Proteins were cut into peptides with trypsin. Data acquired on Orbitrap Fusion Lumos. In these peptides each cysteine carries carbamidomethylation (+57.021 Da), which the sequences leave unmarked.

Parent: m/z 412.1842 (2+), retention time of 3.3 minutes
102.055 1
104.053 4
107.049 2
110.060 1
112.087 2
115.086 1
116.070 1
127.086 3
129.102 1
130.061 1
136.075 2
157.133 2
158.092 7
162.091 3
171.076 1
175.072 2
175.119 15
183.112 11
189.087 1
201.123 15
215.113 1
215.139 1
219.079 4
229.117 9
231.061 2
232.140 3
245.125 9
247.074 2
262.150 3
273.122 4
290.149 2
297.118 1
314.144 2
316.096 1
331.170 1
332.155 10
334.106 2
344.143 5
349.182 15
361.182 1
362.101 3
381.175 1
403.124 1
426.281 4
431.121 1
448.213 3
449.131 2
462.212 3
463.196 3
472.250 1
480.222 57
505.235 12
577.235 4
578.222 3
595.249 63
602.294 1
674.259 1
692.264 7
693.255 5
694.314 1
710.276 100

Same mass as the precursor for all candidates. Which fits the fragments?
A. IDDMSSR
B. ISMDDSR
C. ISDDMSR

Option A.

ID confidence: 0.99
Annotation: 104.053 is immonium M, 112.087 is immonium R-17, 158.092 is y1-17, 175.072 is int. SS, 175.119 is y1, 201.123 is a2, 219.079 is int. MS, 229.117 is b2, 231.061 is int. DD, 245.125 is y2-17, 247.074 is int. DM, 262.150 is y2, 316.096 is int. DMS-18, 331.170 is y3-18, 332.155 is y3-17, 334.106 is int. DMS, 344.143 is b3, 349.182 is y3, 362.101 is int. DDM, 449.131 is int. DDMS, 462.212 is y4-18, 463.196 is y4-17, 480.222 is y4, 577.235 is y5-18, 578.222 is y5-17, 595.249 is y5, 692.264 is y6-18, 693.255 is y6-17, 710.276 is y6